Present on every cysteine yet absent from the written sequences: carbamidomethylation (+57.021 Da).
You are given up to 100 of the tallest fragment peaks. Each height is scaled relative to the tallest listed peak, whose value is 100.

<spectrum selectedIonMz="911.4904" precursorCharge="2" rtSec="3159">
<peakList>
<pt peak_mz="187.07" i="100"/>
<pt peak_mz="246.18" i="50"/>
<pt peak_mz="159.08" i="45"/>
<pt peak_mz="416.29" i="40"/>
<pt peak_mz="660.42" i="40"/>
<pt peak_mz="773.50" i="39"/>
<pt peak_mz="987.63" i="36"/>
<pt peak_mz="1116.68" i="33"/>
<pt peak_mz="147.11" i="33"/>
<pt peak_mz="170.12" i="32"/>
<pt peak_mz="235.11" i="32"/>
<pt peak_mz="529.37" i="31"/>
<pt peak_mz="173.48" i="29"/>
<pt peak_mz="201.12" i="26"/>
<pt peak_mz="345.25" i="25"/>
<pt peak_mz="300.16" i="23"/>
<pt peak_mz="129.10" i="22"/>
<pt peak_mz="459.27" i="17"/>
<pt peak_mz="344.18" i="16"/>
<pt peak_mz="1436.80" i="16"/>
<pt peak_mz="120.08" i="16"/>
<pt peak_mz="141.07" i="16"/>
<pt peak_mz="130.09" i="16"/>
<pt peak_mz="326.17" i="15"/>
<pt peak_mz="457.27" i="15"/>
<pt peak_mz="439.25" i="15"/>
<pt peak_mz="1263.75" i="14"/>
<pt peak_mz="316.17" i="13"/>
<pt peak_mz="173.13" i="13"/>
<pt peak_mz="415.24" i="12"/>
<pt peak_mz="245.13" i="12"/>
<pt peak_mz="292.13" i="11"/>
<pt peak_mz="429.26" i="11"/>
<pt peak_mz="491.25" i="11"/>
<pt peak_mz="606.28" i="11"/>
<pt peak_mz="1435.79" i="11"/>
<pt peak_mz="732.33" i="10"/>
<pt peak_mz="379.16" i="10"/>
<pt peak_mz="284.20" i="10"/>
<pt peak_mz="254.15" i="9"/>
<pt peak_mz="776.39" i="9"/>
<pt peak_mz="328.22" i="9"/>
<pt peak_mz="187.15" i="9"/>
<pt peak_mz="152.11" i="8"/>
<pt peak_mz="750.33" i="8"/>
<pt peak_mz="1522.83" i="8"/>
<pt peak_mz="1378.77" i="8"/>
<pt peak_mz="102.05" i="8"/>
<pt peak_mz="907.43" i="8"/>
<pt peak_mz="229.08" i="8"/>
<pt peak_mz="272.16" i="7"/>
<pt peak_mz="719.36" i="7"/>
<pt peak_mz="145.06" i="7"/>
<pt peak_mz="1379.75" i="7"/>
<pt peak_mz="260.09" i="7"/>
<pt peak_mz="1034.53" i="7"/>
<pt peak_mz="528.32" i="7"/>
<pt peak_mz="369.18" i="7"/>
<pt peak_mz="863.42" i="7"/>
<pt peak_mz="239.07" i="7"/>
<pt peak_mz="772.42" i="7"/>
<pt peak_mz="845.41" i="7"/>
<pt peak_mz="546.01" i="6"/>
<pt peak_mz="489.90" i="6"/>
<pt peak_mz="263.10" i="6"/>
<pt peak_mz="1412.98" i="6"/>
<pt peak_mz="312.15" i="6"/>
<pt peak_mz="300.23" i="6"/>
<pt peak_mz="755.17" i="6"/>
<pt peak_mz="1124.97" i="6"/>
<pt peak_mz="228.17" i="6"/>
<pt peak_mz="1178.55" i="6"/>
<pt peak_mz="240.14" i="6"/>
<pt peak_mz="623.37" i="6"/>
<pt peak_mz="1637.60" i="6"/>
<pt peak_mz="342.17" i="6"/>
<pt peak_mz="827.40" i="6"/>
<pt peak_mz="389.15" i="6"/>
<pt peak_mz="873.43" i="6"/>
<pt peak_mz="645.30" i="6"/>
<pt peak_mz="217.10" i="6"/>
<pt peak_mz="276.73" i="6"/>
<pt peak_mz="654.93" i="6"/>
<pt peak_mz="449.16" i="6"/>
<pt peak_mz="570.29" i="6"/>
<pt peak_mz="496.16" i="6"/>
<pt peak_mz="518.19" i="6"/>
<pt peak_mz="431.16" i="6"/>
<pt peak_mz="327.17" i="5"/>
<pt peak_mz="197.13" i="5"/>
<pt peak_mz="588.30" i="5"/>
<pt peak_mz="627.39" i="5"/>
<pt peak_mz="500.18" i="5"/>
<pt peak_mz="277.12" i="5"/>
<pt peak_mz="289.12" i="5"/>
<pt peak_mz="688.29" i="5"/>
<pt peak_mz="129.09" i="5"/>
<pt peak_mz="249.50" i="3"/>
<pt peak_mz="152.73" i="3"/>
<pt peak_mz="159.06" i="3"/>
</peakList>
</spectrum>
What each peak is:
187.07,b2
246.18,y2
159.08,a2
416.29,y4
660.42,y6
773.50,y7
987.63,y8
1116.68,y9
147.11,y1
235.11,internal DF-CO
529.37,y5
201.12,internal LS
345.25,y3
300.16,b3
129.10,y1-H2O
459.27,internal K[hydroxyisobutyryl]LM
344.18,internal EK[hydroxyisobutyryl]
1436.80,y12 isotope
120.08,imm F
130.09,y1-NH3
326.17,internal EK[hydroxyisobutyryl]-H2O
457.27,internal EK[hydroxyisobutyryl]L
439.25,internal EK[hydroxyisobutyryl]L-H2O
1263.75,y10
316.17,internal MLA
173.13,internal LS-CO
245.13,internal LM
429.26,internal LMLA
491.25,internal FEK[hydroxyisobutyryl]
606.28,internal DFEK[hydroxyisobutyryl]
1435.79,y12
284.20,internal LAV
328.22,y3-NH3
1522.83,y13
1378.77,y11
102.05,imm E
272.16,a3
145.06,internal SG
260.09,internal SGD
369.18,b4-H2O
263.10,internal DF
228.17,y2-H2O
623.37,y10-H2O²⁺
277.12,internal FE
688.29,b7-H2O
Ranked matches:
* GELSGDFEK[hydroxyisobutyryl]LMLAVVK [90%]
Modified residues: hydroxyisobutyrylation on K9; Molecular formula: C82H136N18O26S; Calculated monoisotopic mass: 1820.9594 Da; Error: +3.8 ppm; Intensity explained: 68%; Cleavages seen: 14 of 15; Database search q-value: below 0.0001; Precursor neutral mass: 1820.966 Da; Order not fixed by the main ion series: G1-E2

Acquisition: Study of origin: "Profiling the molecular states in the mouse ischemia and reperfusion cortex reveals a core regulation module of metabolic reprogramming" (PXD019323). The sample comes from Mus musculus. The study examines how lactate accumulating during the ischemia stage of ischemic stroke affects brain injury through protein lysine lactylation. Label-free proteome and lactylproteome profiling compared mouse ischemic cortex from sham mice, mice after 6 h ischemia, and mice after 1.5 h ischemia plus 24 h reperfusion, with three replicates per group. Digest: trypsin. Spectra were recorded on Q Exactive Plus using HCD fragmentation.